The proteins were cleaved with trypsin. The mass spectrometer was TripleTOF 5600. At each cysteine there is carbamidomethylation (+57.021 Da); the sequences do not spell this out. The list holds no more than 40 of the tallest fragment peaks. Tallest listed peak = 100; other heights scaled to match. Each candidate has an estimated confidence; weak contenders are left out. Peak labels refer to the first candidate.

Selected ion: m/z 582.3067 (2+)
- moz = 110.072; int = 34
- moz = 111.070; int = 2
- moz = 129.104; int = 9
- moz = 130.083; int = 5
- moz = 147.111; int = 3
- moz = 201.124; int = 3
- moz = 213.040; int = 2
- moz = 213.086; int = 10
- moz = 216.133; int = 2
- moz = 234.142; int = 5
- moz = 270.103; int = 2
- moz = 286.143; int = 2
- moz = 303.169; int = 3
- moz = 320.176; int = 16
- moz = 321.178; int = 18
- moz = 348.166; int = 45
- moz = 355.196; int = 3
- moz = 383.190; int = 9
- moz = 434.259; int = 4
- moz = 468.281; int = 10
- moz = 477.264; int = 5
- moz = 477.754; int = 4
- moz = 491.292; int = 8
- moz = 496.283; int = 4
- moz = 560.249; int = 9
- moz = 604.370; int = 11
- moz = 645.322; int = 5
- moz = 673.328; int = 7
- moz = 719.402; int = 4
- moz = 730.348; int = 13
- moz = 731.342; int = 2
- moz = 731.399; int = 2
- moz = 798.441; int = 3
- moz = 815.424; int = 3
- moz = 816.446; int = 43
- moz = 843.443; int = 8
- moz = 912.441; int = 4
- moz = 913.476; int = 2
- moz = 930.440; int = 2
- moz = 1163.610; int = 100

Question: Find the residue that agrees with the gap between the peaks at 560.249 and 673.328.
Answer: Measured gap 113.079 versus residue mass 113.084: a match to leucine or isoleucine (L/I).

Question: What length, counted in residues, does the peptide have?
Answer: It contains 11 residues.

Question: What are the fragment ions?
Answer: y1 = 147.111 | y2 = 234.142 | y3 = 321.178 | y4 = 434.259 | y6 = 604.370 | y7 = 719.402 | y8 = 816.446 | y9 2+ = 477.264 | b3 = 348.166 | b5 = 560.249 | b6 = 673.328 | b7 = 730.348 | b8 = 843.443 | y2-H2O = 216.133 | y3-H2O = 303.169 | y8-H2O = 798.441 | b9-H2O = 912.441 | a3 = 320.176 | precursor = 1163.610 | internal-IS = 201.124 | internal-PD = 213.086 | internal-PDIG = 383.190 | imm H = 110.072

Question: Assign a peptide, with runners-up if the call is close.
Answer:
1. [Gln->pyro-Glu]-QVHPDIGISSK (confidence 99%)